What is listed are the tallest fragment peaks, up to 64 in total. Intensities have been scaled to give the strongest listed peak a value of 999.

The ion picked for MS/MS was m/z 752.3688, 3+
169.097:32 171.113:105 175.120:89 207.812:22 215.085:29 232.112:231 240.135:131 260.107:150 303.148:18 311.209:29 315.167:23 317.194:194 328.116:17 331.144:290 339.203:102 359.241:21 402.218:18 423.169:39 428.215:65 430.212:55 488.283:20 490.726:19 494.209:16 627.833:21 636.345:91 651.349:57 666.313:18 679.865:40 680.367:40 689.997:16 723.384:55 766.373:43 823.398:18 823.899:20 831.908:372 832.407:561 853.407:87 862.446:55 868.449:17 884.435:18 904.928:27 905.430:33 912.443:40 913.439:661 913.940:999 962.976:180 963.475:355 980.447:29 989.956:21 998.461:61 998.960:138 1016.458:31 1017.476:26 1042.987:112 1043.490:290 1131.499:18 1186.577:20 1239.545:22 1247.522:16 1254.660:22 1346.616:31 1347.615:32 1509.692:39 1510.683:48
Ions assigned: {"y1 +R": 175.120, "y3 +AA": 317.194, "y8": 862.446, "y12^2+": 636.345, "y13^2+ +S": 679.865, "y14^2+ +S": 723.384, "y16^2+ +C[+57.0215]G": 831.908, "y17^2+ +Y": 913.439, "y18^2+ +V": 962.976, "y19^2+ +C[+57.0215]": 1042.987, "b2 +AV": 171.113, "b3 +C[+57.0215]": 331.144, "b4 +V": 430.212, "b17^2+": 912.443, "y12-NH3": 1254.660, "y12-NH3^2+": 627.833, "y16-NH3^2+": 823.398, "y17-NH3^2+": 904.928, "a3": 303.148, "a4": 402.218, "int(C[+57.0215]VY)": 423.169, "y13^2+ iso1": 680.367, "y16-NH3^2+ iso1": 823.899, "y16^2+ iso1": 832.407, "y17-NH3^2+ iso1": 905.430, "y17^2+ iso1": 913.940, "y18^2+ iso1": 963.475}
Suggested sequence: AVC[+57.0215]VYC[+57.0215]GSSPGVRPVYADAAR
Chance of being right: 90%
Alternative assignments: n/a
Modifications: carbamidomethylation on C3 and carbamidomethylation on C6
Theoretical neutral mass: 2254.0623 Da
From protein: Cytokinin riboside 5'-monophosphate phosphoribohydrolase (WS90_34555, A0A103Z2R1)
Location: 3-23
Measured neutral mass: 2254.085 Da
Residues whose order the peaks leave open: A1-V2, C6-G7, P10-R13, P14-A17

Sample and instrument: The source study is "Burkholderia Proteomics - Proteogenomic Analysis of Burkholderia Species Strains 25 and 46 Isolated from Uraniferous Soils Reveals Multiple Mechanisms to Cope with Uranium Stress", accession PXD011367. Biological source: Burkholderia sp. H5.7(2011). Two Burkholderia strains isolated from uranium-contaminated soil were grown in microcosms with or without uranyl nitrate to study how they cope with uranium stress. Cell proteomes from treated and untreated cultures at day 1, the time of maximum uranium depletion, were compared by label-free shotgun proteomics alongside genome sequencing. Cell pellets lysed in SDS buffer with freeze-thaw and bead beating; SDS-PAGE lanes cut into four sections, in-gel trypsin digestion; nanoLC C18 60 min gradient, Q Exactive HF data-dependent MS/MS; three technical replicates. Recorded for this sample: strain: SRS-46; genome: SAMN08567954; material: cells; treatment: uranyl nitrate; dose: 1000 µM uranium; time: 1 day; medium: 4 M medium with 0.04% yeast extract. Proteins were subjected to digestion with trypsin.